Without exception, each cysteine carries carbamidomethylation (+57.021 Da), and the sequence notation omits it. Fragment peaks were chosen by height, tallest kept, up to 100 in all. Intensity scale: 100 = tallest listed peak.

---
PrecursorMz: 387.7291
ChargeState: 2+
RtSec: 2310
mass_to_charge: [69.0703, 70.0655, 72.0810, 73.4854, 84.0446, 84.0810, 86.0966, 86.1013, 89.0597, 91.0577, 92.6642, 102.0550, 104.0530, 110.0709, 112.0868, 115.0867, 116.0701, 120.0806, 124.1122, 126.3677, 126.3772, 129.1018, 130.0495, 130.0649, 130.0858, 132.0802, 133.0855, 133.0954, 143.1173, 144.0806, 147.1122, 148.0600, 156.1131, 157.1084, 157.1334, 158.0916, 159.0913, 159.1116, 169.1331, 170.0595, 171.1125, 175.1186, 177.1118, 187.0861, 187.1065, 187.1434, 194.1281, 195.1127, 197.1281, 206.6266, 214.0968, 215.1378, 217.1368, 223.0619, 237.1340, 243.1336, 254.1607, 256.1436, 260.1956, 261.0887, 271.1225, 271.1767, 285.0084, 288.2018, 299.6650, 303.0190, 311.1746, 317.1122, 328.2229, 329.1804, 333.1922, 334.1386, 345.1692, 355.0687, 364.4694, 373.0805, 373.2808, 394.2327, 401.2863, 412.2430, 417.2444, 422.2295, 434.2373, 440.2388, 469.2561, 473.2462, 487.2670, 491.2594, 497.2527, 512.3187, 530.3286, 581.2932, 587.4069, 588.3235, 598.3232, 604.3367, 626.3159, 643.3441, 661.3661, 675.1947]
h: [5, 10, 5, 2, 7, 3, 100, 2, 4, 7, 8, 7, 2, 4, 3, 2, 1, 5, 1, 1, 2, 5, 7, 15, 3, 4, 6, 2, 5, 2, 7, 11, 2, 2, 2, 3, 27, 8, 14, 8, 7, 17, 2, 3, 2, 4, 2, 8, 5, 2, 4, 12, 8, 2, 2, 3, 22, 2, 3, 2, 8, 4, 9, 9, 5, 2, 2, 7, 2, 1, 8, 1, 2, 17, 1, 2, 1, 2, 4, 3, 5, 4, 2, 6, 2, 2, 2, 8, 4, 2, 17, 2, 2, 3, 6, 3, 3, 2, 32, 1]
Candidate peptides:
* IGLGTWK - probable
Molecular formula: C37H59N9O9; Monoisotopic mass: 773.4436 Da; Termini: one end was not made by the enzyme; Residues the ladder does not order: none
Peak annotations:
* 147.1122 = y1
* 333.1922 = y2
* 434.2373 = y3
* 491.2594 = y4
* 604.3367 = y5
* 661.3661 = y6
* 171.1125 = b2
* 129.1018 = y1-H2O
* 130.0858 = y1-NH3
* 473.2462 = y4-H2O
* 143.1173 = a2
* 329.1804 = int(GLGT)
* 84.0810 = Imm-K-NH3
* 86.0966 = Imm-L/I
* 159.0913 = Imm-W

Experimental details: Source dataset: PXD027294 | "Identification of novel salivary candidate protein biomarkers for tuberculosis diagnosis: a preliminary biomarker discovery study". The sample was prepared from Homo sapiens. Conditions of this sample: material: saliva. Digest: trypsin. Tandem mass spectra were obtained on Q Exactive by means of HCD fragmentation.